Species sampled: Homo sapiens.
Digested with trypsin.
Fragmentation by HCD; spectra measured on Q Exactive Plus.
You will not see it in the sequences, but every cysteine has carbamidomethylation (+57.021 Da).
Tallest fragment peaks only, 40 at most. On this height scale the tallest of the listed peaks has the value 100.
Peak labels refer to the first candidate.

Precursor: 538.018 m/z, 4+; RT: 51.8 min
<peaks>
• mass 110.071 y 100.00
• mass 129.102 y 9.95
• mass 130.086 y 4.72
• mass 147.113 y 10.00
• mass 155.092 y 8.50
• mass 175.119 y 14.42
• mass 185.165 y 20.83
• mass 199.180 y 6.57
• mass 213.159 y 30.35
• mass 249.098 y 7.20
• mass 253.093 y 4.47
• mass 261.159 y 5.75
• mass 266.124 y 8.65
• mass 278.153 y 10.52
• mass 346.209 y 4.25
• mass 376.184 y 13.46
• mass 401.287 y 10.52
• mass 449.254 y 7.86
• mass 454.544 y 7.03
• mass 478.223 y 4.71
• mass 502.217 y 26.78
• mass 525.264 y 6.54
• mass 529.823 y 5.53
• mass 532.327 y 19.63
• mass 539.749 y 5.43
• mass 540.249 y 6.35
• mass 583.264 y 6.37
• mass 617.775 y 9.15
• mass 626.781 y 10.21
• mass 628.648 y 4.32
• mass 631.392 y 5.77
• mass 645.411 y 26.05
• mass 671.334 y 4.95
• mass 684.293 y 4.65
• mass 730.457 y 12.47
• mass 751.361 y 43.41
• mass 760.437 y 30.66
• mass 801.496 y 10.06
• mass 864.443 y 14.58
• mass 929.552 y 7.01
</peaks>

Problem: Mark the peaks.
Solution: 110.071 = Imm-H | 175.119 = y1 | 249.098 = b2-NH3 | 253.093 = internal-HD | 266.124 = b2 | 401.287 = y3 | 449.254 = y7++ | 502.217 = b13+++ | 532.327 = y4 | 539.749 = b9++ | 540.249 = b9++ isotope | 583.264 = b10++ | 617.775 = b11-H2O++ | 626.781 = b11++ | 628.648 = y16+++ | 645.411 = y5 | 671.334 = y17+++ | 760.437 = y6

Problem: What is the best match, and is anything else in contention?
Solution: {"HQSLRPDEDSSHDLMLLR": "confident"}
Likely co-fragmented peptide: RLTFLVAQK [z=2] - 147.113 = y1 | 346.209 = y3 | 631.392 = b5 | 730.457 = b6 | 801.496 = b7 | 929.552 = b8